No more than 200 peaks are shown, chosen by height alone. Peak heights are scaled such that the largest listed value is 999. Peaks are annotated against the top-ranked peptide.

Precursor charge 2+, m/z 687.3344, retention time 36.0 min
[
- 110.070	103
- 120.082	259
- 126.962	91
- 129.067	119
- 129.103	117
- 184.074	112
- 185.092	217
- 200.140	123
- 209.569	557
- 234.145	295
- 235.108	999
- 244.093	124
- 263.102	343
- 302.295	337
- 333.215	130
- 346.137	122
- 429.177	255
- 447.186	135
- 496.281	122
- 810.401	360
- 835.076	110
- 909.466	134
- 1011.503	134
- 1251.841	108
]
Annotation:
ion	m/z
y2 +SK	234.15
y3 +V	333.22
y4 +Y	496.28
y7 +ANE	810.40
y8 +V	909.47
b2 +DF	263.10
y1-H2O	129.10
b3-H2O	346.14
b4-H2O	447.19
a2	235.11
internal NE	244.09
imm F	120.08
Interpretation: DFTTVANEYVSK
Confidence: very strong
Other candidates: nothing close
Formula: C61H92N14O22
Precursor mass error: +2.3 ppm
Measured neutral mass: 1372.654 Da
Peptide ends: one end was not made by the enzyme
Order taken from the database: D1-F2, A6-E8, S11-K12

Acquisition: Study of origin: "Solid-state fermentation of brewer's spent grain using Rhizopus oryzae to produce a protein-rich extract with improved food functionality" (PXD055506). Organisms in this study: Hordeum vulgare and Rhizopus arrhizus. Sample details: treatment: solid-state fermentation with Rhizopus oryzae; material: brewer's spent grain. Digestion of the proteins employed trypsin. Fragmentation: HCD; instrument: Q Exactive HF.